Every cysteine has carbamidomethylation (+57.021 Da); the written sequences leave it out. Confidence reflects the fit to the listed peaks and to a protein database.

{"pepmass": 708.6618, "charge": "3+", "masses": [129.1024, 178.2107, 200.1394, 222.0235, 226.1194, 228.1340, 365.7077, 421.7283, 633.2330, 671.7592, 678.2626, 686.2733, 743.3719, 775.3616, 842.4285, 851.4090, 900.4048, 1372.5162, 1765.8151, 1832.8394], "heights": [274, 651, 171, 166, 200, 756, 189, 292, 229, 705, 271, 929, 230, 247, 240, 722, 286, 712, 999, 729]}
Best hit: LNMSESM[Oxidation]TSAVDDRPIGER
Estimated probability: 0.60
Other possibilities: other, probability 0.40
Precursor neutral mass: 2122.964 Da
Annotated peaks:
200.1394  a2+
228.1340  b2+
421.7283  y7++
743.3719  y14-CH4SO++
775.3616  y14++
1765.8151  y16+
1832.8394  y17-CH4SO+

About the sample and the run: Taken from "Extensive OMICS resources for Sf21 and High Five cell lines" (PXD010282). The study's record names Spodoptera frugiperda and Trichoplusia ni. Sample details: strain: High Five; material: cells; extract: tryptic peptides, high pH reversed-phase prefractionated; method: MaxQuant Andromeda peak list, HCD FTMS. Enzymatic digestion was performed using trypsin. Charge deconvolution was applied to those fragments whose charge was readable.